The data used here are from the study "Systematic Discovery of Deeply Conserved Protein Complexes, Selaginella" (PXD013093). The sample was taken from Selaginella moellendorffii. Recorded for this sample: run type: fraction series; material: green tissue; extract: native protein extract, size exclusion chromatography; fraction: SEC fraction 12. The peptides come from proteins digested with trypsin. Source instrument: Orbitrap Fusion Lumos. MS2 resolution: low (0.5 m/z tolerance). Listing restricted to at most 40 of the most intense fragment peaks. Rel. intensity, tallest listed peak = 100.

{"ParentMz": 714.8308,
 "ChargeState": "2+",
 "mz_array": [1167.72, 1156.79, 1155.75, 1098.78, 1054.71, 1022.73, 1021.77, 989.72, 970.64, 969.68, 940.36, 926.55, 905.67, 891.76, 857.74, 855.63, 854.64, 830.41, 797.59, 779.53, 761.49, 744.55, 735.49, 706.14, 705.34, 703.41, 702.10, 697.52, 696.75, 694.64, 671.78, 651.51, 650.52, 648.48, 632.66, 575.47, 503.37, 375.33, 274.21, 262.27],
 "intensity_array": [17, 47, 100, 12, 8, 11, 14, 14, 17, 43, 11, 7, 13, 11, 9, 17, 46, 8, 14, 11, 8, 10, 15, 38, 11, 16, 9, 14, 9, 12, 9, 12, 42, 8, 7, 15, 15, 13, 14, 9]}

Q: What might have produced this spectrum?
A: SWGEDGFFQISR [high, 99%]

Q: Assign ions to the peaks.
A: 262.27 y2 | 375.33 y3 | 503.37 y4 | 650.52 y5 | 797.59 y6 | 854.64 y7 | 969.68 y8 | 1098.78 y9 | 1155.75 y10 | 671.78 y11++ | 274.21 b2 | 575.47 b5 | 779.53 b7 | 926.55 b8 | 1054.71 b9 | 1167.72 b10 | 632.66 y5-H2O | 761.49 b7-H2O | 706.14 precursor-H2O++ | 651.51 y5 iso1 | 855.63 y7 iso1 | 970.64 y8 iso1 | 1156.79 y10 iso1

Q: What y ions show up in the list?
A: y2, y3, y4, y5, y6, y7, y8, y9, y10 and y11.

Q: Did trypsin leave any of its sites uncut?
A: Missed sites: 0.